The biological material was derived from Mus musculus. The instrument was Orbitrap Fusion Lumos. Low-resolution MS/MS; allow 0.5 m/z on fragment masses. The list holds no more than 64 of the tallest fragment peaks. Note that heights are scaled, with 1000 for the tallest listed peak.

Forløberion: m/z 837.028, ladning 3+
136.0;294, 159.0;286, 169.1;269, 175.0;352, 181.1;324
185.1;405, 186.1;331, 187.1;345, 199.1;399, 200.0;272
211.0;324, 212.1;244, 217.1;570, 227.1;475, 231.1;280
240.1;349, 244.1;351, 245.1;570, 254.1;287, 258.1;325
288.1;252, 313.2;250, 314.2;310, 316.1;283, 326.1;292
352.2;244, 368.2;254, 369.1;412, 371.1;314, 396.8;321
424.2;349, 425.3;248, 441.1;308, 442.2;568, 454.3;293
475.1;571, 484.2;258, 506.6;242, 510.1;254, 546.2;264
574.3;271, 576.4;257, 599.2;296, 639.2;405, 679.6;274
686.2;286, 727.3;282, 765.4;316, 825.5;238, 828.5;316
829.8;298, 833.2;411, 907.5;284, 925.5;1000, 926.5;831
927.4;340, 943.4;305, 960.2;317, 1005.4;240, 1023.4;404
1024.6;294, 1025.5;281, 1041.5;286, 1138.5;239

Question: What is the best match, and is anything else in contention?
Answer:
  DEDDVEQELANLDPTWVES(ph)PK [secure, 99%]

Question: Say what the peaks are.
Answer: 925.5 [y8-H3PO4], 475.1 [b4], 245.1 [b2], 442.2 [y4-H3PO4], 639.2 [y5], 1023.4 [y8], 244.1 [y2], 960.2 [b8], 1024.6 [y8 isotope], 159.0 [immonium W], 686.2 [b12 2+], 727.3 [y6-H3PO4], 574.3 [b5], 313.2 [y3-H3PO4], 352.2 [b6 2+], 1005.4 [y8-H2O], 1138.5 [y9], 825.5 [y6]

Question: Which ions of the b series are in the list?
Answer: b2, b4, b5, b6, b8 and b12.

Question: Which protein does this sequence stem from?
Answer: SRSF protein kinase 2 (Srpk2, O54781), residues 360 to 380.

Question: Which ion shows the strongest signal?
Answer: m/z 925.5, ion y8-H3PO4, the last 8 residues (PTWVESPK), charge 1+ after loss of phosphoric acid.